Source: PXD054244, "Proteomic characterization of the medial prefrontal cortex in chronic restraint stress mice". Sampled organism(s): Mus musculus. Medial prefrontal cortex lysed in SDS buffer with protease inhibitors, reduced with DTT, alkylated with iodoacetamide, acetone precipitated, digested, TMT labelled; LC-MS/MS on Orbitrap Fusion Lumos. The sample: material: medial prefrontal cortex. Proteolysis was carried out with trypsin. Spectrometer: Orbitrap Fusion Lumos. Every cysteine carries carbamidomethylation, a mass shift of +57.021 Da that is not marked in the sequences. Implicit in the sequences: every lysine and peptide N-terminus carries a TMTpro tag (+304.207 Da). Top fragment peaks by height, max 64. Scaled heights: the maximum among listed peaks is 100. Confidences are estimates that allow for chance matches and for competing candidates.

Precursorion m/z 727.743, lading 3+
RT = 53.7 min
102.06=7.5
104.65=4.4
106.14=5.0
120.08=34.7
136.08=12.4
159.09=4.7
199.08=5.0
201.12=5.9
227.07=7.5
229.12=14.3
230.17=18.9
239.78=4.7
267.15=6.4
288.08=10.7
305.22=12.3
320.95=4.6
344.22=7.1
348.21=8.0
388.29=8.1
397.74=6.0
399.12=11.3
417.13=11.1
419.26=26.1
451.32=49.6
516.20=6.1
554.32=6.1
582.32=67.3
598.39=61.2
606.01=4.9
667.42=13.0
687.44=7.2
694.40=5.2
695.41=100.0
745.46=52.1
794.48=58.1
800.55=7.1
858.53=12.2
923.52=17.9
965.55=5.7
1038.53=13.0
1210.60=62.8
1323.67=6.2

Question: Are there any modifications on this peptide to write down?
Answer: None to report.

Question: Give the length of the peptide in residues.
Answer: Length: 13 residues.

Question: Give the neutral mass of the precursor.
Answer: 2180.207 Da, calculated as (m/z − 1.00728) × 3.

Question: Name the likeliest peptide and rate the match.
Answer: NYIVEDGDIIFFK, 99%

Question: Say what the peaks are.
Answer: 102.06 imm. E, 120.08 imm. F, 136.08 imm. Y, 201.12 internal VE-CO, 229.12 internal VE, 288.08 internal DGD, 305.22 cleaved tag, 417.13 internal EDGD, 419.26 b1+, 451.32 y1+, 554.32 a2+, 582.32 b2+, 598.39 y2+, 667.42 a3+, 695.41 b3+, 745.46 y3+, 794.48 b4+, 923.52 b5+, 1210.60 b8+, 1323.67 b9+

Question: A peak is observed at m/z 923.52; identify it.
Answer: Ion: b5+. m/z: 923.52. Corresponds to the first 5 residues (NYIVE), charge 1+.

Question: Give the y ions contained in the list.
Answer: y1, y2 and y3.

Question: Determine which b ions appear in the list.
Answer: b1, b2, b3, b4, b5, b8 and b9.

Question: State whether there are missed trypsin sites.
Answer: None present.